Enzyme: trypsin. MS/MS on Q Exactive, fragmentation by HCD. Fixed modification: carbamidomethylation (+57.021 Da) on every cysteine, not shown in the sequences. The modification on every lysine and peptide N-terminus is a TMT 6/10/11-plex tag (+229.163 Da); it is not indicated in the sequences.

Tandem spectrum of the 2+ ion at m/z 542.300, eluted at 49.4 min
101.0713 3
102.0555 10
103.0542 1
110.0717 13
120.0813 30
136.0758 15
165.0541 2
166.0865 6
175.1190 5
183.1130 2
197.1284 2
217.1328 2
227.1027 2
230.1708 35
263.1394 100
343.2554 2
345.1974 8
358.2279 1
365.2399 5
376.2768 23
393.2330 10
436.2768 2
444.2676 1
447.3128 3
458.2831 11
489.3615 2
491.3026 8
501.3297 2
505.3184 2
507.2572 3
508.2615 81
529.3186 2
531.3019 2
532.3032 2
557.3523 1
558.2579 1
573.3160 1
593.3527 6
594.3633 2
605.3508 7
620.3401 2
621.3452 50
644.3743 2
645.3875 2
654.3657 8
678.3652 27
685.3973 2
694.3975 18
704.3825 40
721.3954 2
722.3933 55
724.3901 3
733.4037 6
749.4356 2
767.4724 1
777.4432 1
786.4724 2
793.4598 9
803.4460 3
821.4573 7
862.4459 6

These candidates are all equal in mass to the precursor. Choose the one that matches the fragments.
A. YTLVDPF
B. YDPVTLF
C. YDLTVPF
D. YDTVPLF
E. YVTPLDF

The answer is C. Count of matched b and y ions: 4 for A, 4 for B, 7 for C, 3 for D and 3 for E.

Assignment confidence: almost certain
Assigned peaks: 120.0813 imm. F, 136.0758 imm. Y, 166.0865 y1, 197.1284 VP internal, 230.1708 intact tag, 263.1394 y2, 365.2399 a1, 393.2330 b1, 508.2615 b2, 593.3527 a3, 621.3452 b3, 694.3975 a4, 704.3825 b4-H2O, 722.3933 b4, 803.4460 b5-H2O, 821.4573 b5